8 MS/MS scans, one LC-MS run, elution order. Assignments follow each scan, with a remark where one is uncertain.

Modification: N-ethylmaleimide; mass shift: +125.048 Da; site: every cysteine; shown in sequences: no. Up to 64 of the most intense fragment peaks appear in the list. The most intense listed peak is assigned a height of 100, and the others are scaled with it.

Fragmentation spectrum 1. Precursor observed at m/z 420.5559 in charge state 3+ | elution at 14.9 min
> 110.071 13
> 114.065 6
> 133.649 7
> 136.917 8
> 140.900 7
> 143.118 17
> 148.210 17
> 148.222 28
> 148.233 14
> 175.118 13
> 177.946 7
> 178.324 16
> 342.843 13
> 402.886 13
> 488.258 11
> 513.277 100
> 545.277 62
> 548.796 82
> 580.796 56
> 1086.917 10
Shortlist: no confident match

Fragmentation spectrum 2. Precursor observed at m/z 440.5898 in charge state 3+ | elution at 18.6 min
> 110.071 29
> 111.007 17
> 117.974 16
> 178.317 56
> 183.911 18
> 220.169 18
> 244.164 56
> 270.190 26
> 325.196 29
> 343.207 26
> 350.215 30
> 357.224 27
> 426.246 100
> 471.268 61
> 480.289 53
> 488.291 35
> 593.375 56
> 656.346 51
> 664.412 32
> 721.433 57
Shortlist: no peptide assigned

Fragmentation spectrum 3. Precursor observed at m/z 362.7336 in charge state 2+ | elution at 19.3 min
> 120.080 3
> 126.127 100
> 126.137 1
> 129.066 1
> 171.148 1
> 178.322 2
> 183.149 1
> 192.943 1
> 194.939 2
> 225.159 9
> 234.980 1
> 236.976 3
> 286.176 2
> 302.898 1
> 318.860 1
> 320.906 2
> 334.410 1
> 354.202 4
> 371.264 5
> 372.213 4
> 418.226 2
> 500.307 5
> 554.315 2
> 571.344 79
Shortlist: no reliable match

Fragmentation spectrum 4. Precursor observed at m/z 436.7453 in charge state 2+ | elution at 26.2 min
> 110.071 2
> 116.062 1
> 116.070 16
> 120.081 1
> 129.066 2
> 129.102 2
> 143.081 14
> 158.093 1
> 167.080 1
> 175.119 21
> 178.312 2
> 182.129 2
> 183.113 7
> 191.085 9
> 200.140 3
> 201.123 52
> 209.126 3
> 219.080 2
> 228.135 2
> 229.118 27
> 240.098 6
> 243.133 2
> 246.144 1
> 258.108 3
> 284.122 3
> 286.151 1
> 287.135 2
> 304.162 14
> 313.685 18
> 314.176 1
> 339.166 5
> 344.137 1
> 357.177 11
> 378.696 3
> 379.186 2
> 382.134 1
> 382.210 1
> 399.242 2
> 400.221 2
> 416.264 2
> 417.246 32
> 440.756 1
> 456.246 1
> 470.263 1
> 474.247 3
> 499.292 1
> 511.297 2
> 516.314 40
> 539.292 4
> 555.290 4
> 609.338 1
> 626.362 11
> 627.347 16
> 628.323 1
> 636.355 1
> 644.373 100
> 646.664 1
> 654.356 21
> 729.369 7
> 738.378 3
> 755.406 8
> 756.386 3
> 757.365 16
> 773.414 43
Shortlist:
- VEQVLER: strong, 95%
Fragment annotation: 158.093 (y1-NH3) | 175.119 (y1) | 200.140 (int(QV-CO)) | 201.123 (a2) | 228.135 (int(QV)) | 229.118 (b2) | 240.098 (int(EQ-H2O)) | 243.133 (int(LE)) | 258.108 (int(EQ)) | 286.151 (y2-H2O) | 287.135 (y2-NH3) | 304.162 (y2) | 313.685 (y5-H2O^2+) | 314.176 (y5-NH3^2+) | 339.166 (b3-H2O) | 357.177 (b3) | 378.696 (y6-NH3^2+) | 400.221 (y3-NH3) | 417.246 (y3) | 456.246 (b4) | 470.263 (int(EQVL)) | 499.292 (y4-NH3) | 516.314 (y4) | 626.362 (y5-H2O) | 627.347 (y5-NH3) | 644.373 (y5) | 755.406 (y6-H2O) | 756.386 (y6-NH3) | 773.414 (y6)
Further peaks fit a co-eluting peptide: SMVRPGEP, charge 2, m/z 436.72; its peaks: 116.070 (y1) | 219.080 (b2) | 474.247 (b4) | 555.290 (y5) | 628.323 (b6) | 654.356 (y6) | 757.365 (b7)

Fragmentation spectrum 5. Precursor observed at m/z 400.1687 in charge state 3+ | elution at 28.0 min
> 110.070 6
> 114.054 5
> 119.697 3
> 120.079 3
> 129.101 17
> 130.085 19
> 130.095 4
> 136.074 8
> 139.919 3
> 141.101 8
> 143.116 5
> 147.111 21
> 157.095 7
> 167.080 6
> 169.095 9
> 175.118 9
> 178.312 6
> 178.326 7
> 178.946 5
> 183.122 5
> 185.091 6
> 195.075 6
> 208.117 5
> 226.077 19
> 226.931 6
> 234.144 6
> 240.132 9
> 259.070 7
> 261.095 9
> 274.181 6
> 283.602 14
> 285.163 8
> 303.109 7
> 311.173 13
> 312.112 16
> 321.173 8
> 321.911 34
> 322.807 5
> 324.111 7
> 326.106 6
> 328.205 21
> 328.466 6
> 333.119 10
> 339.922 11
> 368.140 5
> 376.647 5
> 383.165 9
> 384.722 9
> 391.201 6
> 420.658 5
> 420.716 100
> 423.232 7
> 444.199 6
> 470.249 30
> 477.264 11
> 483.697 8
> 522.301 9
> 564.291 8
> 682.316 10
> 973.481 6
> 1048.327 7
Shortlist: unassigned

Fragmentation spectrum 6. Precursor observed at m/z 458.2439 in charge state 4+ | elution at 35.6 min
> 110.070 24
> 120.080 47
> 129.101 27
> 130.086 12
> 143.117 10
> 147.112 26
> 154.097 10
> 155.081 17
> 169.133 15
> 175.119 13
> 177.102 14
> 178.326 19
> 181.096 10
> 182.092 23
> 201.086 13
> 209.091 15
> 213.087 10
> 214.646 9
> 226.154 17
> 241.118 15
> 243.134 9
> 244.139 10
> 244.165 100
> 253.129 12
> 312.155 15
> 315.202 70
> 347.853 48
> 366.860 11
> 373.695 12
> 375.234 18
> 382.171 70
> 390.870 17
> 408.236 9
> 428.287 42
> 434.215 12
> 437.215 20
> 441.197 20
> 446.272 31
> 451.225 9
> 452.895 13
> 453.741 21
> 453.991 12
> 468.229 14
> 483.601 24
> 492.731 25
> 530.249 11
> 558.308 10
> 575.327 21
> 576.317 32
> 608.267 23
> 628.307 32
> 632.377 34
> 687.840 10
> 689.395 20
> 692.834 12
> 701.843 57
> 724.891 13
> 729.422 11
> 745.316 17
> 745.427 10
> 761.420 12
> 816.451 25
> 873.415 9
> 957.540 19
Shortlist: no peptide assigned

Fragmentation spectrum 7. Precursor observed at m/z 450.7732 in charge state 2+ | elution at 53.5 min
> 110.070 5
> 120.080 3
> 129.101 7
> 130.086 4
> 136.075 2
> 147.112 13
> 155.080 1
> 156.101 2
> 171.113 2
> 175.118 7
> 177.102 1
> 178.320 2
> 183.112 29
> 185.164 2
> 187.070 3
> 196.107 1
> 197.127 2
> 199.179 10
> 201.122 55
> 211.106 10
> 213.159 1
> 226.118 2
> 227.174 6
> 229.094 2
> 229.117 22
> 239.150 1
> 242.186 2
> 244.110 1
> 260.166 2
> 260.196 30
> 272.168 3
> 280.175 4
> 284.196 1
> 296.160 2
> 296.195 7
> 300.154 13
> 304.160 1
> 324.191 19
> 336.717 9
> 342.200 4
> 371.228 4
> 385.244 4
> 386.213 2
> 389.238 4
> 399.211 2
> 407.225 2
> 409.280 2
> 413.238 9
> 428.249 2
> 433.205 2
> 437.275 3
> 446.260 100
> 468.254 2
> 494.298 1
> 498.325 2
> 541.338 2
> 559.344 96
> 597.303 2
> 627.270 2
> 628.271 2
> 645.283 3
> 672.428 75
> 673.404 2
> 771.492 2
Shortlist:
- EVILGELK: very strong, 98%
Fragment annotation: 129.101 (y1-H2O) | 130.086 (y1-NH3) | 147.112 (y1) | 171.113 (int(LG)) | 185.164 (int(VI-CO)) | 187.070 (int(GE)) | 199.179 (int(IL-CO)) | 201.122 (a2) | 211.106 (b2-H2O) | 213.159 (int(VI)) | 227.174 (int(IL)) | 229.117 (b2) | 242.186 (y2-H2O) | 260.196 (y2) | 280.175 (y5^2+) | 284.196 (int(ILG)) | 300.154 (int(LGE)) | 324.191 (b3-H2O) | 336.717 (y6^2+) | 342.200 (b3) | 371.228 (y3-H2O) | 389.238 (y3) | 413.238 (int(ILGE)) | 428.249 (y4-H2O) | 437.275 (b4-H2O) | 446.260 (y4) | 494.298 (b5-H2O) | 541.338 (y5-H2O) | 559.344 (y5) | 672.428 (y6) | 771.492 (y7)

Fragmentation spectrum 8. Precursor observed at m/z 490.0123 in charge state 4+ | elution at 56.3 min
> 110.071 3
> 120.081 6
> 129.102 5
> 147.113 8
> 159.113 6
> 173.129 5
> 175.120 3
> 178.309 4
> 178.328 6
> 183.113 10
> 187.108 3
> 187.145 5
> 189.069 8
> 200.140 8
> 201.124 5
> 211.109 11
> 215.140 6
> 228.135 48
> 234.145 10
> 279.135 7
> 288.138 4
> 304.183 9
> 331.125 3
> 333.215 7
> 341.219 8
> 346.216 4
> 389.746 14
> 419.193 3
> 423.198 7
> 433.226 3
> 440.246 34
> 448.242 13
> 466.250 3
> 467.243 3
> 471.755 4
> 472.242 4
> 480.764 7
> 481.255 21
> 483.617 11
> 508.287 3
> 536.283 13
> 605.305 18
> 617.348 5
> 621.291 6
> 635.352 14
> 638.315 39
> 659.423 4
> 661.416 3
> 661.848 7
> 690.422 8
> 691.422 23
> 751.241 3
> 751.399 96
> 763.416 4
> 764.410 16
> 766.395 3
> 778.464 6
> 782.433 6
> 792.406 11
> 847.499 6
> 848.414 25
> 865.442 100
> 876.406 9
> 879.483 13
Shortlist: no reliable match

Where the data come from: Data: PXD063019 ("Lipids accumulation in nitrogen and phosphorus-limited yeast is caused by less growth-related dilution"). The study covers Yarrowia lipolytica and Rhodotorula toruloides. Proteins were subjected to digestion with trypsin. The fragmentation method was HCD.